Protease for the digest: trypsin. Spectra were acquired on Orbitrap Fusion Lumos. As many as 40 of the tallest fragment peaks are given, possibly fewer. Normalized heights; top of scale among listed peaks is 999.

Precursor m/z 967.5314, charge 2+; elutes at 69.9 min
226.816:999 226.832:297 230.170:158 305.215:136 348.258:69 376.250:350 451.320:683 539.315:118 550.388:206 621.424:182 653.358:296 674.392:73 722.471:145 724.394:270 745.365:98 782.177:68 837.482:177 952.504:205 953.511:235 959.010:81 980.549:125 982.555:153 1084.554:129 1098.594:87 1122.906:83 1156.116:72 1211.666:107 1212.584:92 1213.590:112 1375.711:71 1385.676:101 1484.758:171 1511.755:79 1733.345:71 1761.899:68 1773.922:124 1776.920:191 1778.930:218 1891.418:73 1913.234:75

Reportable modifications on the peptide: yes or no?
Yes, the peptide has a TMTpro tag on the N-terminus and a TMTpro tag on K12.

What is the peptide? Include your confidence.
1) [+304.2071]-AYNALDMETAVK[+304.2071] (99%)

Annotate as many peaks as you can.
{"y1": 451.32, "b1": 376.25, "b3": 653.36, "b4": 724.39, "b6 13C": 953.51, "y2": 550.39, "b6": 952.50, "y3": 621.42, "b5": 837.48, "y6": 982.56, "y4": 722.47, "tag ion": 305.22, "b2": 539.32, "b8 13C": 1213.59, "b8": 1212.58, "parent-NH3++": 959.01, "a1": 348.26}

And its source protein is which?
Putative disulphide-isomerase (Bd1341, Q6MNB8), residues 275 to 286.

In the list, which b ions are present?
b1, b2, b3, b4, b5, b6 and b8.